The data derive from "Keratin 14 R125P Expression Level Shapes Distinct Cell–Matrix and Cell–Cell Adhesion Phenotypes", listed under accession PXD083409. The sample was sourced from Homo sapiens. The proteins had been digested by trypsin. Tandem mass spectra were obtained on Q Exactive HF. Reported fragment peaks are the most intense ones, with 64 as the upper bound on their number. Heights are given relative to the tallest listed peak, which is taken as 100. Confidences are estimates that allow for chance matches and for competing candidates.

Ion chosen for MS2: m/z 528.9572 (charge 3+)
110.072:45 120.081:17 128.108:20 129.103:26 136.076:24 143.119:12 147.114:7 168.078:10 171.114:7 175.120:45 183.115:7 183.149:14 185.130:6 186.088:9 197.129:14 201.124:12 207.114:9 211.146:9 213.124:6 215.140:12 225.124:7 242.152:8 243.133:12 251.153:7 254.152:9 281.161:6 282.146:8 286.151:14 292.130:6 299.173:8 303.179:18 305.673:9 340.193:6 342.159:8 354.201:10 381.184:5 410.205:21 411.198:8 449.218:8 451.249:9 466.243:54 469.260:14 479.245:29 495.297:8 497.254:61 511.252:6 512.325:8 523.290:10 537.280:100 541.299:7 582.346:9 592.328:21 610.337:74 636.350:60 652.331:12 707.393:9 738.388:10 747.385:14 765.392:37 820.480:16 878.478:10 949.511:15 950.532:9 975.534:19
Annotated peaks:
175.120 → y_1 +R
303.179 → y_2 +Q
466.243 → y_3 +Y
537.280 → y_4 +A
636.350 → y_5 +V
765.392 → y_6 +E
878.478 → y_7 +L
975.534 → y_8 +P
213.124 → b_2 +[Acetyl]-LG
497.254 → b_4 +FH
610.337 → b_5 +L
305.673 → b_5(2+)
707.393 → b_6 +P
354.201 → b_6(2+)
820.480 → b_7 +L
949.511 → b_8 +E
286.151 → y_2-NH3
449.218 → y_3-NH3
747.385 → y_6-H2O
479.245 → b_4-H2O
592.328 → b_5-H2O
128.108 → a_1
185.130 → a_2
469.260 → a_4
582.346 → a_5
143.119 → VA-CO internal
171.114 → VA internal
183.149 → LP-CO internal
211.146 → LP internal
215.140 → LE-CO internal
225.124 → LE-H2O internal
243.133 → LE internal
251.153 → HL internal
292.130 → YQ internal
342.159 → GFH internal
110.072 → immonium H
120.081 → immonium F
136.076 → immonium Y
Sequence: [Acetyl]-LGFHLPLEVAYQR - moderate, 75%